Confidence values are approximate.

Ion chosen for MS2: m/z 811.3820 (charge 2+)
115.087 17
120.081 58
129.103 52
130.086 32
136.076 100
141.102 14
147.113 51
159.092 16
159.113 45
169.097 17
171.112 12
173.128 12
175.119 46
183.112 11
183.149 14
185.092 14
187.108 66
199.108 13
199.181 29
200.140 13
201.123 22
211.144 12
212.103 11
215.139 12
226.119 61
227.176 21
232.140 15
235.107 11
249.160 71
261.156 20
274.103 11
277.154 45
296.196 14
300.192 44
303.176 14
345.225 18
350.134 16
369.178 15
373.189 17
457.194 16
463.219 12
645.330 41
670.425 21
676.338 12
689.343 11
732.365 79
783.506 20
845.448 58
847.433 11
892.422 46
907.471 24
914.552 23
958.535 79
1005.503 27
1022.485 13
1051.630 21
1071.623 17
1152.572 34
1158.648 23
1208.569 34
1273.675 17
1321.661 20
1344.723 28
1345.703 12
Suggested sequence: EDPQFISEMIEQR
Probability: 90%
Runners-up: none found
Molecular formula: C69H108N18O25S | Theoretical neutral mass: 1620.7454 Da | Precursor error: +2.5 ppm | Share of listed intensity explained: 14% | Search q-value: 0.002 | Neutral mass: 1620.749 Da | Residues whose order the peaks leave open: E1-D2, P3-Q4, S7-E8, M9-E11
Interpreted peaks:
115.087 17 n/a
120.081 58 F immonium
129.103 52 n/a
130.086 32 n/a
136.076 100 n/a
141.102 14 n/a
147.113 51 n/a
159.092 16 n/a
159.113 45 n/a
169.097 17 n/a
171.112 12 n/a
173.128 12 n/a
175.119 46 y1
183.112 11 n/a
183.149 14 n/a
185.092 14 n/a
187.108 66 n/a
199.108 13 n/a
199.181 29 n/a
200.140 13 n/a
201.123 22 n/a
211.144 12 n/a
212.103 11 n/a
215.139 12 n/a
226.119 61 n/a
227.176 21 n/a
232.140 15 n/a
235.107 11 n/a
249.160 71 n/a
261.156 20 n/a
274.103 11 n/a
277.154 45 n/a
296.196 14 n/a
300.192 44 n/a
303.176 14 y2
345.225 18 n/a
350.134 16 n/a
369.178 15 n/a
373.189 17 n/a
457.194 16 n/a
463.219 12 n/a
645.330 41 n/a
670.425 21 n/a
676.338 12 y5
689.343 11 y11^2
732.365 79 n/a
783.506 20 n/a
845.448 58 n/a
847.433 11 n/a
892.422 46 y7
907.471 24 n/a
914.552 23 n/a
958.535 79 n/a
1005.503 27 y8
1022.485 13 n/a
1051.630 21 n/a
1071.623 17 n/a
1152.572 34 y9
1158.648 23 n/a
1208.569 34 n/a
1273.675 17 n/a
1321.661 20 n/a
1344.723 28 n/a
1345.703 12 n/a

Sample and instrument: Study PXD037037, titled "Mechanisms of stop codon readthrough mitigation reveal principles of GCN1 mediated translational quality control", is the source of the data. The study covers Caenorhabditis elegans and Homo sapiens. The peptides come from proteins digested with trypsin. How were the spectra acquired? On Q Exactive HF, using HCD.